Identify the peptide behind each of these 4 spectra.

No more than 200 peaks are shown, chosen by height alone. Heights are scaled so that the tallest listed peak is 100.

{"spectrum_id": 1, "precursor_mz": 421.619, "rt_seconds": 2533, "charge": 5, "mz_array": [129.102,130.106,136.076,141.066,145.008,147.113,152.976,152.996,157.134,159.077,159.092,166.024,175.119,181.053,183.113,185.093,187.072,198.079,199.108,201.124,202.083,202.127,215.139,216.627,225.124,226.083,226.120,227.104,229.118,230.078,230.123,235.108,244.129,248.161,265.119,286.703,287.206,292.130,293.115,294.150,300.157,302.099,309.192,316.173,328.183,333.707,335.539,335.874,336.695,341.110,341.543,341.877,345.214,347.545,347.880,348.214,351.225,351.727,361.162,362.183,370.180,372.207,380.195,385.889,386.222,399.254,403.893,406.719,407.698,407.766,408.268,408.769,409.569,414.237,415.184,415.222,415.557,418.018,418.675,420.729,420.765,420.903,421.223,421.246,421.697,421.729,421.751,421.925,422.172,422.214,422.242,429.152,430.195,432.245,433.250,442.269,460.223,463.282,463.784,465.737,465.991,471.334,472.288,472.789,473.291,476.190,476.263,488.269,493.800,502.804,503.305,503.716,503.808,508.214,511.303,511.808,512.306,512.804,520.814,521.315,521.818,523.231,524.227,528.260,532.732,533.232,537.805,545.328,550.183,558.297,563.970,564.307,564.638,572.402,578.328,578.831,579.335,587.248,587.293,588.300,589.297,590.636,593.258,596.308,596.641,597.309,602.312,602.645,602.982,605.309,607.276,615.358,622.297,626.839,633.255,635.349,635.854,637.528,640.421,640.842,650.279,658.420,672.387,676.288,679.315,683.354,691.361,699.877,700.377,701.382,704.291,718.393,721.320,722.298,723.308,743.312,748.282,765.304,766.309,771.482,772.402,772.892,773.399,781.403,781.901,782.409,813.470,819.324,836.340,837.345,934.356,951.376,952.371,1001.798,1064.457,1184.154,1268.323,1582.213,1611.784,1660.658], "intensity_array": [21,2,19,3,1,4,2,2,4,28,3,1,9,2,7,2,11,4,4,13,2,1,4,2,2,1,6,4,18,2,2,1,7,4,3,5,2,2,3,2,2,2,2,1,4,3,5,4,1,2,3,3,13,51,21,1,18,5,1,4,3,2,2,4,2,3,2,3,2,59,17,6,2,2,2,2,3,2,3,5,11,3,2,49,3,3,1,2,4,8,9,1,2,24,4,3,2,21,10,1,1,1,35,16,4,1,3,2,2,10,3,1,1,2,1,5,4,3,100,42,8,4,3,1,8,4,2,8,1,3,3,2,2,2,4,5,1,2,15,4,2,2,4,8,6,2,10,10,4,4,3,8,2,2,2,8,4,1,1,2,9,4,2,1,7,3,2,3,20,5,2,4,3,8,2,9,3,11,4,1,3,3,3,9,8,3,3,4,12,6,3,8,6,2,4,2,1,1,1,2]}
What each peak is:
m/z 520.814: y_8++
m/z 407.766: y_6++
m/z 347.545: y_8+++
m/z 521.315: y_8++ isotope
m/z 472.288: y_7++
m/z 159.077: int(DA-CO)
m/z 463.282: y_7-H2O++
m/z 347.880: y_8+++ isotope
m/z 136.076: imm. Y
m/z 351.225: y_5++
m/z 229.118: b_2+
m/z 408.268: y_6++ isotope
m/z 472.789: y_7++ isotope
m/z 201.124: a_2+
m/z 187.072: int(DA)
m/z 602.312: y_14+++
m/z 602.645: y_14+++ isotope
m/z 463.784: y_7-H2O++ isotope
m/z 175.119: y_1+
m/z 781.403: y_12++
m/z 532.732: b_9++
m/z 781.901: y_12++ isotope
m/z 521.818: y_8++ 2nd isotope
m/z 635.349: y_10++
m/z 244.129: int(DK)
m/z 408.769: y_6++ 2nd isotope
m/z 286.703: y_4++
m/z 511.808: y_8-H2O++
m/z 351.727: y_5++ isotope
m/z 578.831: y_9++ isotope
m/z 1064.457: b_9+
m/z 602.982: y_14+++ 2nd isotope
m/z 512.306: y_8-H2O++ isotope
m/z 578.328: y_9++
m/z 227.104: int(PE)
m/z 635.854: y_10++ isotope
m/z 199.108: int(PE-CO)
m/z 533.232: b_9++ isotope
m/z 473.291: y_7++ 2nd isotope
m/z 385.889: y_9+++
m/z 699.877: y_11++
m/z 782.409: y_12++ 2nd isotope
m/z 399.254: y_6-NH3++
m/z 563.970: y_13+++
m/z 773.399: y_12-NH3++ isotope
m/z 772.892: y_12-NH3++
m/z 512.804: y_8-H2O++ 2nd isotope
m/z 293.115: int(YE)
m/z 265.119: int(YE-CO)
m/z 772.402: y_12-H2O++
m/z 418.018: prec-H2O^5
m/z 415.184: b_4+
m/z 230.123: b_2+ isotope
m/z 626.839: y_10-NH3++
m/z 302.099: int(DAD)
m/z 202.083: int(ND-CO)
m/z 430.195: int(DADK)
m/z 564.638: y_13+++ 2nd isotope
m/z 572.402: y_4+
m/z 564.307: y_13+++ isotope
m/z 386.222: y_9+++ isotope
m/z 691.361: y_11-NH3++
m/z 230.078: int(ND)
m/z 287.206: y_4++ isotope
m/z 300.157: b_3+
m/z 348.214: y_8+++ 2nd isotope
m/z 202.127: a_2+ isotope
m/z 579.335: y_9++ 2nd isotope
Best match: LDADKYENDPELEKIRR (confidence 99%)
Formula: C90H146N26O32
Backbone bonds with an ion: 13 of 16
Protein match: Acireductone dioxygenase (ADI1, Q9BV57)
Residues: 41-57
Protein's organism: Homo sapiens
Order not shown by the fragments: L1-D2, K14-R16

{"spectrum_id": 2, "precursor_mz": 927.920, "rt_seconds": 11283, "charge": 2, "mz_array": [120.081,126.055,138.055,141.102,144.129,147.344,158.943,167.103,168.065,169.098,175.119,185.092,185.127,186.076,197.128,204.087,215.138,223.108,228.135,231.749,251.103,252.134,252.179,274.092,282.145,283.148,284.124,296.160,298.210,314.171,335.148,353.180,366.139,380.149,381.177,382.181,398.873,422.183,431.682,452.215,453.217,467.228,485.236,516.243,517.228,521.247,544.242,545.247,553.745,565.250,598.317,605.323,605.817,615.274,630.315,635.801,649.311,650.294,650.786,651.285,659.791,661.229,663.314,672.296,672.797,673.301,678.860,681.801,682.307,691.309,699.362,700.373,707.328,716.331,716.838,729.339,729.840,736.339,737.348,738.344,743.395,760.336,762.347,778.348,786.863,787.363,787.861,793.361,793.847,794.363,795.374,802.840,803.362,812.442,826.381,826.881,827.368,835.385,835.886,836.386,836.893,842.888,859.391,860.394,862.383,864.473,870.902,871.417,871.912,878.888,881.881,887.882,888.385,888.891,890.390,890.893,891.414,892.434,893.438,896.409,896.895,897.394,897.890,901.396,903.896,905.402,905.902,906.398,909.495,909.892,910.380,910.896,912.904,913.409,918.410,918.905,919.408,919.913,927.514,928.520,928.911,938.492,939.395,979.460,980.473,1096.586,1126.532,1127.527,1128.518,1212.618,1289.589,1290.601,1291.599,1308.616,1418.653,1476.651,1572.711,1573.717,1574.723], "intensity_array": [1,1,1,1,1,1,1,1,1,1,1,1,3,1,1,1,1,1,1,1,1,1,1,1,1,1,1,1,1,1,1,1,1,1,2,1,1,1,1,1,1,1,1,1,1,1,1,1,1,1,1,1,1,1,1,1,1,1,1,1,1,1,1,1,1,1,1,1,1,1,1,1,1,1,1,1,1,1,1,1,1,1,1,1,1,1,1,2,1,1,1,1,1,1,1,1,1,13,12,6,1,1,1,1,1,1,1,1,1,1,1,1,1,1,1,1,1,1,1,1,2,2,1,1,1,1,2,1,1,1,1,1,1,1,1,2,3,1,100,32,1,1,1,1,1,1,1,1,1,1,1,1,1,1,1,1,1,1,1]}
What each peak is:
m/z 835.385: y_15++
m/z 835.886: y_15++ isotope
m/z 836.386: y_15++ 2nd isotope
m/z 919.408: prec-H2O++ isotope
m/z 918.905: prec-H2O++
m/z 381.177: int(PPGE)
m/z 793.361: y_7+
m/z 1572.711: y_14+
m/z 1289.589: y_11+
m/z 979.460: y_9+
m/z 1573.717: y_14+ isotope
m/z 1126.532: y_10+
m/z 794.363: y_7+ isotope
m/z 786.863: y_14++
m/z 544.242: int(PPGEY)
m/z 422.183: y_3+
m/z 787.363: y_14++ isotope
m/z 1127.527: y_10+ isotope
m/z 691.309: int(PPGEYF)
m/z 1290.601: y_11+ isotope
m/z 778.348: y_14-NH3++
m/z 892.434: y_8+
m/z 736.339: y_6+
m/z 826.381: y_15-H2O++
m/z 252.134: int(PPG)
m/z 870.902: y_16++
m/z 738.344: y_13++
m/z 787.861: y_14++ 2nd isotope
m/z 836.893: y_15++ 3rd isotope
m/z 175.119: y_1+
m/z 919.913: prec-H2O++ 2nd isotope
m/z 141.102: int(AP-CO)
m/z 335.148: y_2+
m/z 120.081: imm. F
m/z 1574.723: y_14+ 2nd isotope
m/z 826.881: y_15-H2O++ isotope
m/z 382.181: int(PPGE) isotope
m/z 169.098: int(AP)
m/z 521.247: y_4+
m/z 649.311: y_5+
m/z 545.247: int(PPGEY) isotope
m/z 893.438: y_8+ isotope
m/z 729.339: y_13-H2O++
m/z 737.348: y_6+ isotope
m/z 862.383: y_16-NH3++
m/z 1418.653: y_12+
m/z 228.135: int(QV)
m/z 284.124: int(PGE)
m/z 1291.599: y_11+ 2nd isotope
m/z 729.840: y_13-H2O++ isotope
Best match: (+43.01)-AAPPGEYFSVGSQVSC(+57.02)R (confidence 90%)
Formula: C79H119N23O27S
Backbone bonds with an ion: 16 of 16
Protein match: Protein LSM12 (LSM12, Q3MHD2)
Residues: 2-18
Protein's organism: Homo sapiens
Order not shown by the fragments: none

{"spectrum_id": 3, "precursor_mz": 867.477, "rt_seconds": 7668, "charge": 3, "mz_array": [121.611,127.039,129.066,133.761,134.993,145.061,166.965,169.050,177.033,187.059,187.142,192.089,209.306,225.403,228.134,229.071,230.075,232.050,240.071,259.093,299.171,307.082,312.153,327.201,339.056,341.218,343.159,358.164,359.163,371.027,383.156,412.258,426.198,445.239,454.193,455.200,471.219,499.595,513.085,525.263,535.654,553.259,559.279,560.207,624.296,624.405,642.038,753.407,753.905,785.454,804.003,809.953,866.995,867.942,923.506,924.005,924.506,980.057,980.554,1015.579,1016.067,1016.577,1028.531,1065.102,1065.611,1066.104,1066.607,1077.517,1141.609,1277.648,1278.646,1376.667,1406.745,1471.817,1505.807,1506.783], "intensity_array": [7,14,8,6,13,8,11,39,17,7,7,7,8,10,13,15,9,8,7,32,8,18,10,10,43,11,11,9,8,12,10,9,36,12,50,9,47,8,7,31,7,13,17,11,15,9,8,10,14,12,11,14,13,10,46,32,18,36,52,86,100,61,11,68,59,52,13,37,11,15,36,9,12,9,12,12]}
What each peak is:
m/z 1015.579: y_19++
m/z 1065.102: y_20++
m/z 1065.611: y_20++ isotope
m/z 980.554: y_18++ isotope
m/z 1066.104: y_20++ 2nd isotope
m/z 454.193: b_5-NH3+
m/z 471.219: b_5+
m/z 923.506: y_17++
m/z 980.057: y_18++
m/z 924.005: y_17++ isotope
m/z 924.506: y_17++ 2nd isotope
m/z 559.279: y_6+
m/z 624.296: b_7-NH3+
m/z 753.905: y_14++ isotope
m/z 809.953: y_15++
m/z 1066.607: y_20++ 3rd isotope
m/z 553.259: b_6-NH3+
m/z 785.454: y_8+
m/z 445.239: y_5+
m/z 1406.745: y_13+
m/z 1505.807: y_14+
m/z 343.159: int(DNL)
m/z 341.218: int(INL)
m/z 1141.609: y_11+
m/z 1028.531: y_10+
m/z 753.407: y_14++
m/z 327.201: int(NLV)
m/z 412.258: int(AINL)
m/z 455.200: b_5-NH3+ isotope
m/z 299.171: int(AIN)
m/z 129.066: b_2+
Best match: GADNLVAINLIVQHIQDILNGGPSK via the M+1 peak (confidence 90%)
Formula: C114H191N33O36
Backbone bonds with an ion: 13 of 24
Protein match: Uridine-cytidine kinase 2 (UCK2, Q9BZX2)
Residues: 211-235
Protein's organism: Homo sapiens
Order not shown by the fragments: G1-A2, D3-L5, N9-L10, Q13-H14, Q16-D17, G21-K25

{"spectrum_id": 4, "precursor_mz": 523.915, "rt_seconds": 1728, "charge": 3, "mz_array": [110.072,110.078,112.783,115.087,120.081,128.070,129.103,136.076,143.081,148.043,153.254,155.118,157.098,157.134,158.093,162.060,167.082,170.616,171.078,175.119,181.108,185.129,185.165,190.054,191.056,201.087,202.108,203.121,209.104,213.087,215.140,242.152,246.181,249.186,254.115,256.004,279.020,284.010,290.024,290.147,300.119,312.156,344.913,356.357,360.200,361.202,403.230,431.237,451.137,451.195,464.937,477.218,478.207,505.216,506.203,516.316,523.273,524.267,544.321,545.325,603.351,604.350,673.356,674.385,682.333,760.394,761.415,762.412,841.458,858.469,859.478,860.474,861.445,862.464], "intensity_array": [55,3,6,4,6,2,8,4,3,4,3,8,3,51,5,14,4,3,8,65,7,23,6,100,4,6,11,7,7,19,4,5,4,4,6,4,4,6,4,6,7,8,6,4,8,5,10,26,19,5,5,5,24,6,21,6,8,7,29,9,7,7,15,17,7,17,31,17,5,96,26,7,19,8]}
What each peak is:
m/z 190.054: b_1+
m/z 858.469: y_8+
m/z 175.119: y_1+
m/z 110.072: imm. H
m/z 761.415: y_7+
m/z 859.478: y_8+ isotope
m/z 674.385: y_6+
m/z 762.412: y_7+ isotope
m/z 162.060: a_1+
m/z 403.230: y_3+
m/z 181.108: int(AH-CO)
m/z 682.333: y_13-NH3++
m/z 603.351: y_5+
m/z 209.104: int(AH)
m/z 860.474: y_8+ 2nd isotope
m/z 516.316: y_4+
m/z 254.115: b_2-CH4SO+
m/z 201.087: int(EA)
m/z 290.147: y_2+
m/z 158.093: y_1-NH3+
m/z 191.056: b_1+ isotope
Best match: (+42.01)-M(+15.99)QGEAHPSASLIDR (confidence 99%)
Formula: C64H104N20O24S
Backbone bonds with an ion: 9 of 13
Protein match: Transmembrane protein 209 (TMEM209, Q96SK2)
Residues: 2-15
Protein's organism: Homo sapiens
Order not shown by the fragments: Q2-H6

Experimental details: The sample was prepared from Homo sapiens. Enzyme used for proteolysis: trypsin. The experiment used HCD for fragmentation.